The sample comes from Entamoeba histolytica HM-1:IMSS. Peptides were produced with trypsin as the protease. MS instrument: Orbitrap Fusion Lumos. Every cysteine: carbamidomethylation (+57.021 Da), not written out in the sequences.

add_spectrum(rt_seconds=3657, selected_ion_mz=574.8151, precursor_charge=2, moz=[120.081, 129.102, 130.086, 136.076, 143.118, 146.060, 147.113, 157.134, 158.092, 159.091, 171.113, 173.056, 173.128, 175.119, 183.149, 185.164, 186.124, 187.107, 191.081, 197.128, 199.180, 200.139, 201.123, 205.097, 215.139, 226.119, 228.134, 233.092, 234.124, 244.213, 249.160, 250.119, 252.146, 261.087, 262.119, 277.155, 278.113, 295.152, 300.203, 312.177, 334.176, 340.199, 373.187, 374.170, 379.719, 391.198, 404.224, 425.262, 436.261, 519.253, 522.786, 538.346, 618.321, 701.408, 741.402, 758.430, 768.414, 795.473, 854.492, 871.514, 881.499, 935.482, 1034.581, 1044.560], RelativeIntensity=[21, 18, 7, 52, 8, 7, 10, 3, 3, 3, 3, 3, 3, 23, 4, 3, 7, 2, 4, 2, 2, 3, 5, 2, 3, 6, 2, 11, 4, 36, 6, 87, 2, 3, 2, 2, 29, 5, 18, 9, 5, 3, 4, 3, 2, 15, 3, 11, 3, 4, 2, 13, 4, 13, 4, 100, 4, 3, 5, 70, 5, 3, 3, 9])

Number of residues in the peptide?
9 residues.

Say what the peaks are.
y1 +R at 175.119, y2 +H at 312.177, y3 +I at 425.262, y4 +L at 538.346, y5 +Y at 701.408, y6 +G at 758.430, y6(2+) at 379.719, y7 +L at 871.514, y7(2+) at 436.261, y8 +Y at 1034.581, b2 +NY at 278.113, b3 +L at 391.198, y1-NH3 at 158.092, y2-NH3 at 295.152, y6-NH3 at 741.402, y7-NH3 at 854.492, b2-NH3 at 261.087, b3-H2O at 373.187, b3-NH3 at 374.170, a2 at 250.119, int. LG-CO at 143.118, int. LG at 171.113, int. YL-CO at 249.160, int. YL at 277.155, int. YLG at 334.176, immonium Y at 136.076

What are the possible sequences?
NYLGYLIHR
Estimated confidence: very strong, 99%

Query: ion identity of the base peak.
That peak, m/z 758.430, is y6: the last 6 residues (GYLIHR), charge 1+.

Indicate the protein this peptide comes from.
J domain-containing protein (EHI_188910, C4M2V8), residues 1449 to 1457 (shared; other genes: 2).

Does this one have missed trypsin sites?
It has none.